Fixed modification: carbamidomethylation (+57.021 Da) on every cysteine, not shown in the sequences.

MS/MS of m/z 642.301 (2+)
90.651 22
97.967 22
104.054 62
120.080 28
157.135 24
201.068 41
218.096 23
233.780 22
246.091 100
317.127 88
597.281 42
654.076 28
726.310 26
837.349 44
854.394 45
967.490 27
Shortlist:
1. MNAIQESFTDK, very likely, 90%
Molecular formula: C54H86N14O20S
Calculated mass: 1282.5864 Da
Protein's organism: Streptococcus pneumoniae
Stretches of unproven order: M1-N2, Q5-E6, S7-K11
Peak assignments: immonium M at 104.054, immonium F at 120.080, a2 at 218.096, b2 at 246.091, b3 at 317.127, y5 at 597.281, y7-NH3 at 837.349, y7 at 854.394, y8 at 967.490

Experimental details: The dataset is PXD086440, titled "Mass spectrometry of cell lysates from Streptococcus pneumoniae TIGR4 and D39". The study covers Streptococcus pneumoniae TIGR4 and Streptococcus pneumoniae D39. The proteins were cleaved with trypsin. MS used: Q Exactive HF.